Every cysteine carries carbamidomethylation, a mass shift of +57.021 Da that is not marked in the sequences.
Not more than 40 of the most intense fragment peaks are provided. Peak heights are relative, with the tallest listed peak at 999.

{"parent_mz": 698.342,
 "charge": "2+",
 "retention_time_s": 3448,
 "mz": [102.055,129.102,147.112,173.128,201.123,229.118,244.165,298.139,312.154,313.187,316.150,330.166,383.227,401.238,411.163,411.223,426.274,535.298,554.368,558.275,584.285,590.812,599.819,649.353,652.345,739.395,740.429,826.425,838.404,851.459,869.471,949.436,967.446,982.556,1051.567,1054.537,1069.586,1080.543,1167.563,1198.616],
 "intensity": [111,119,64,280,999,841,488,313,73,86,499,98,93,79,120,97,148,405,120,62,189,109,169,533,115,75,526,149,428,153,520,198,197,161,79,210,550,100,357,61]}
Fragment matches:
mz,ion
967.446,y8
1167.563,y10
584.285,y10 2+
229.118,b2
316.150,b3
869.471,y8-H3PO4
949.436,y8-H2O
982.556,y9-H3PO4
1069.586,y10-H3PO4
535.298,y10-H3PO4 2+
298.139,b3-H2O
411.223,b4-H2O
102.055,a1
201.123,a2
649.353,parent-H3PO4 2+
Best match: EVSLPRGAFS[Phospho]PR - very likely
Elemental formula: C58H95N18O20P
Matched intensity: 60%
Backbone bonds with an ion: 3 of 11
Protein match: Cyclin-dependent kinase 4 (Cdk4, P35426)
Position in protein: 241-252
Measured neutral mass: 1394.669 Da
Order not fixed by the main ion series: E1-V2, P5-R12

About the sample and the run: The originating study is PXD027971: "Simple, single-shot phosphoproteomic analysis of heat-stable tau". Organisms in this study: Macaca mulatta and Rattus norvegicus. Recorded for this sample: material: dorsolateral prefrontal cortex; time: 7 years of age; age group: young; extract: heat-stable fraction, TiO2 phosphopeptide enrichment. Protease: trypsin. Instrument of acquisition: Q Exactive.